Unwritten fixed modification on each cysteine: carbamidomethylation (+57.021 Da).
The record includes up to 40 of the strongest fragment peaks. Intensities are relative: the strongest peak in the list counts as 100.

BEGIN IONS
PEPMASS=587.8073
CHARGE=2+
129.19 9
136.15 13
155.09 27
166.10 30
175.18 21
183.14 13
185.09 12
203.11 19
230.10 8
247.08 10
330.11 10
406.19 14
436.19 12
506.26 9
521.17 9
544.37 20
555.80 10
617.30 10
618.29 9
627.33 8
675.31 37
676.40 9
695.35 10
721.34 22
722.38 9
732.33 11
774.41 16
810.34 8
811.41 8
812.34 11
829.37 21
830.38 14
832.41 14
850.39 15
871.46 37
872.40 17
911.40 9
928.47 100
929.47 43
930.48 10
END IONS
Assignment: VM[Oxidation]GPVMQQLR (confident, 99%)
Mods: oxidation on M2
Precursor mass error: +0.2 ppm
Explained intensity: 46%
Bonds covered: 6 of 9
Source protein: GatB/Yqey (Tery_0596, Q118N4)
Protein positions: 125-134
Species: Trichodesmium erythraeum
Precursor neutral mass: 1173.600 Da
Peak assignments: 928.47 is y8, 929.47 is y8 13C, 675.31 is y5, 871.46 is y7, 175.18 is y1, 544.37 is y4, 872.40 is y7 13C, 774.41 is y6, 436.19 is y7^2+, 247.08 is b2, 676.40 is y5 13C

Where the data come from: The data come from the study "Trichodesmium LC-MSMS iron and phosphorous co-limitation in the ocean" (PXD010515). The sample under study is from Trichodesmium erythraeum IMS101. Recorded for this sample: strain: IMS101. Cleavage enzyme: trypsin. Run on Orbitrap Fusion. Fragment m/z values are accurate only to about 0.5.